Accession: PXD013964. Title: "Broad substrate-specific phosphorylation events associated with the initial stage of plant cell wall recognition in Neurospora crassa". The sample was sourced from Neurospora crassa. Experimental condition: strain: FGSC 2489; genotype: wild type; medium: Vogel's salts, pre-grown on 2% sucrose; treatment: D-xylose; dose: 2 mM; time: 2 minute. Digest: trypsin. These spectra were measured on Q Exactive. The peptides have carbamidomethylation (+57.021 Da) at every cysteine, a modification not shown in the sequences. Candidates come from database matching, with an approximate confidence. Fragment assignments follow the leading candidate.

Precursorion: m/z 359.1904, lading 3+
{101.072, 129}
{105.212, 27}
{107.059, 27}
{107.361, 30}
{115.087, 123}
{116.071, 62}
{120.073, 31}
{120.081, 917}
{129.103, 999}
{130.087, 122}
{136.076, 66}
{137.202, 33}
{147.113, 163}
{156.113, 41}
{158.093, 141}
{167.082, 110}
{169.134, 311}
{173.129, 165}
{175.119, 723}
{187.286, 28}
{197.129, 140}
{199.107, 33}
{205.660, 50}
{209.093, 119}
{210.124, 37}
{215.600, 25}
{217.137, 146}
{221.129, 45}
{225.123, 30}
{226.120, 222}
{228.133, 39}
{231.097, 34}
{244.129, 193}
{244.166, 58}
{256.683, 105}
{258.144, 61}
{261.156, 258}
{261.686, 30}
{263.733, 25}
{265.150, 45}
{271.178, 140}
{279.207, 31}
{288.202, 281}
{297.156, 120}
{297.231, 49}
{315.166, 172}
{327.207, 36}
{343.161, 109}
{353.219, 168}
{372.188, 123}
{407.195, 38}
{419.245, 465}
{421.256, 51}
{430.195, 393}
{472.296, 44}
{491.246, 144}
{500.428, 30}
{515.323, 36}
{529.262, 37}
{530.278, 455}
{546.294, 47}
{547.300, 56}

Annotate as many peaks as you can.
175.12 is y1+ +R; 288.20 is y2+ +L; 419.25 is y3+ +M; 210.12 is y3++; 547.30 is y4+ +Q; 244.13 is b2+ +DK; 315.17 is b3+ +A; 430.20 is b4+ +D; 215.60 is b4++; 529.26 is b5+ +V; 158.09 is y1-NH3+; 271.18 is y2-NH3+; 530.28 is y4-NH3+; 226.12 is b2-H2O+; 297.16 is b3-H2O+; 343.16 is internal-DVQ; 101.07 is immonium Q

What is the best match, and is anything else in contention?
DKADVQMLR
How sure: near certain

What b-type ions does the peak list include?
b2, b3, b4 and b5.

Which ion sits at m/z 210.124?
mz=210.124; ion=y3++; description=the last 3 residues (MLR), charge 2+

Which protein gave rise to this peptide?
4-amino-5-hydroxymethyl-2-methylpyrimidine phosphate synthase (nmt-1, A7UXC1), residues 178 to 186.

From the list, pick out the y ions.
y1, y2, y3 and y4.